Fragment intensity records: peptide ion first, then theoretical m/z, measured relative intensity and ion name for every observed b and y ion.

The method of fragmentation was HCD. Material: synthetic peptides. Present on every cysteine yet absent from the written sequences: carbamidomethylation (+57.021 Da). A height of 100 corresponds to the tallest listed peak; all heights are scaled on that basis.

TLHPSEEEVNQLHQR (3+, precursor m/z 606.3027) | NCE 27
175.119 3 (y1)
215.139 3 (b2)
220.622 3 (y3^2)
277.164 2 (y4^2)
303.178 7 (y2)
341.193 1 (y5^2)
352.198 38 (b3)
397.688 1 (b7^2)
398.215 4 (y6^2)
440.236 12 (y3)
447.749 4 (y7^2)
462.209 1 (b8^2)
511.743 1 (b9^2)
512.270 2 (y8^2)
553.320 8 (y4)
568.765 1 (b10^2)
576.791 1 (y9^2)
632.794 3 (b11^2)
641.313 2 (y10^2)
665.325 1 (b6)
681.379 5 (y5)
684.829 6 (y11^2)
733.355 100 (y12^2)
757.865 2 (b13^2)
794.368 2 (b7)
795.422 10 (y6)
801.885 12 (y13^2)
821.895 1 (b14^2)
894.490 3 (y7)
923.411 11 (b8)
1022.479 5 (b9)
1136.522 1 (b10)
1152.576 1 (y9)
1264.580 1 (b11)
1377.664 1 (b12)

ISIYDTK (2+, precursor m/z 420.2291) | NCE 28
147.113 14 (y1)
201.123 29 (b2)
248.160 37 (y2)
363.187 11 (y3)
526.251 28 (y4)
639.335 43 (y5)
726.367 100 (y6)

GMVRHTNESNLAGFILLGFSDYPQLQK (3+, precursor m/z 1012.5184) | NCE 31
147.113 15 (y1)
275.171 5 (y2)
563.757 32 (b10^2)
613.367 58 (y5)
620.299 35 (b11^2)
655.817 34 (b12^2)
684.328 94 (b13^2)
757.862 100 (b14^2)
776.430 19 (y6)
796.388 3 (b7)
814.404 65 (b15^2)
870.946 46 (b16^2)
891.457 16 (y7)
927.488 18 (b17^2)
955.999 13 (b18^2)
978.489 24 (y8)
1125.557 22 (y9)
1130.563 4 (b21^2)
1182.579 71 (y10)
1239.590 5 (b11)
1295.663 26 (y11)
1296.658 12 (y23^2)
1310.627 13 (b12)
1324.650 4 (b24^2)
1408.747 13 (y12)

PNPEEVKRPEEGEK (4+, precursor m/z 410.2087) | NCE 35
147.113 50 (y1)
212.103 70 (b2)
333.177 19 (y3)
357.865 19 (y9^3)
422.712 25 (y7^2)
476.244 100 (y12^3)
486.759 41 (y8^2)
514.258 16 (y13^3)
536.293 32 (y9^2)
600.815 39 (y10^2)
665.336 53 (y11^2)
688.315 18 (y6)
844.416 9 (y7)